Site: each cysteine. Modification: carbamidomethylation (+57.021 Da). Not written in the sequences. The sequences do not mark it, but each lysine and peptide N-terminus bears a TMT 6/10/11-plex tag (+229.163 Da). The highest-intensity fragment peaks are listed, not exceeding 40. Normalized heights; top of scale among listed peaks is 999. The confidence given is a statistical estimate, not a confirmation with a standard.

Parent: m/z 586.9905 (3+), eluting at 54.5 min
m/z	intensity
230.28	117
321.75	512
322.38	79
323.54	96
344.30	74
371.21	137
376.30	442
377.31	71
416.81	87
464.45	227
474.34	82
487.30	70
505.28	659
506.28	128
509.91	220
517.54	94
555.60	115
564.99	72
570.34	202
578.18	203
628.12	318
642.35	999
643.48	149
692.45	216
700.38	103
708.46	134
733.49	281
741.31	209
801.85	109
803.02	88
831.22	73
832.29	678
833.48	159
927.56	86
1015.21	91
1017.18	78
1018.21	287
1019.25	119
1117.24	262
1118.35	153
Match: NPEYVWVHEK
Est. probability: 99%
Mods: only the fixed ones | Formula: C77[13C]8H125N17[15N]2O21 | Monoisotopic mass: 1757.9507 Da | Intensity explained: 73% | Bonds covered: 8 of 9 | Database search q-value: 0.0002 | From protein: Probable ATP-dependent RNA helicase DDX10 (DDX10, Q13206) | Precursor neutral mass: 1757.950 Da
Fragment matches: 321.75 = y3^2+, 344.30 = b1, 371.21 = y4^2+, 376.30 = y1, 377.31 = y1 iso1, 416.81 = b5^2+, 464.45 = y5^2+, 487.30 = y2-H2O, 505.28 = y2, 506.28 = y2 iso1, 509.91 = b6^2+, 570.34 = b3, 628.12 = b8^2+, 642.35 = y3, 643.48 = y3 iso1, 692.45 = b9^2+, 708.46 = y9^2+, 733.49 = b4, 741.31 = y4, 832.29 = b5, 833.48 = b5 iso1, 927.56 = y5

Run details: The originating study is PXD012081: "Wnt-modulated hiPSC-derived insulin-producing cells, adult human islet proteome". Species sampled: Homo sapiens. Sample details: run type: fraction series; material: hiPSC-derived pancreatic endocrine cells and adult pancreatic islets (mixed in TMT pool); extract: basic pH reversed-phase peptide fraction. Proteins were digested with trypsin. How were the spectra acquired? On Orbitrap Fusion, using CID. MS2 resolution: low (0.5 m/z tolerance).